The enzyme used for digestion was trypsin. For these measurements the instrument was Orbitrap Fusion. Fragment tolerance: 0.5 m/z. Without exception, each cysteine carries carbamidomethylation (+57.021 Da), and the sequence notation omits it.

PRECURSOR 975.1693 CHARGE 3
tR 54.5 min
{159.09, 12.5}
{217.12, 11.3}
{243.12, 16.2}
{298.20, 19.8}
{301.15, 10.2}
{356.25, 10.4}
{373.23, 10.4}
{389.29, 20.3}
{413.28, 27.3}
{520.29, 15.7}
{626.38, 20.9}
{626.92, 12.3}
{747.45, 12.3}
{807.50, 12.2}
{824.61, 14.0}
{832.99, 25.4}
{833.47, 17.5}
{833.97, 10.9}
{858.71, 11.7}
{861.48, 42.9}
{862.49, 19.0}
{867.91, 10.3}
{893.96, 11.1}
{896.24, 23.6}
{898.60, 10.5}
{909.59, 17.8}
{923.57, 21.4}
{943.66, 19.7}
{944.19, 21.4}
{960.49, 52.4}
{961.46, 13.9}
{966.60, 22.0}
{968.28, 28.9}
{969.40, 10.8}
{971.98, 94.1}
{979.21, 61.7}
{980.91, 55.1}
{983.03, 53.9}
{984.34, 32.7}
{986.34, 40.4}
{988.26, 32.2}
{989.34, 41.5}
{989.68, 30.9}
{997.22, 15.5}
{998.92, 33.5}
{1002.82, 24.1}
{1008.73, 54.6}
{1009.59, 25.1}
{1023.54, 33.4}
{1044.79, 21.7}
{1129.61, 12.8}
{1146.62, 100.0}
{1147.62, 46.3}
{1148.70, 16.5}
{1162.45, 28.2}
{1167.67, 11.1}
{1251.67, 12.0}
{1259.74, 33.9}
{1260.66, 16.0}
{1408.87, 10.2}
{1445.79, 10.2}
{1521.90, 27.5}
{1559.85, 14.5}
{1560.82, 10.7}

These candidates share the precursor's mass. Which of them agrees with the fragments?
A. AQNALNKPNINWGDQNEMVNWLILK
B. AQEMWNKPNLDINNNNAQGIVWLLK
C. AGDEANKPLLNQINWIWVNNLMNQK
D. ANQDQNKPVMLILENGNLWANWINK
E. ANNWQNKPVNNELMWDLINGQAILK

Result: C, AGDEANKPLLNQINWIWVNNLMNQK. Matched fragment ions of the b and y series: 4 for A, 2 for B, 15 for C, 4 for D and 4 for E.

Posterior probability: 0.99
Peak labels: y9 = 1146.62, y8 = 960.49, y9 iso1 = 1147.62, y7 = 861.48, y10 = 1259.74, b15^2 = 832.99, b12^2 = 626.38, y3 = 389.29, y7 iso1 = 862.49, y10 iso1 = 1260.66, y4 = 520.29, y12 = 1559.85, y8 iso1 = 961.46, y9-17 = 1129.61, imm W = 159.09, y6 = 747.45, b12 = 1251.67, y12 iso1 = 1560.82, b4 = 373.23, y11 = 1445.79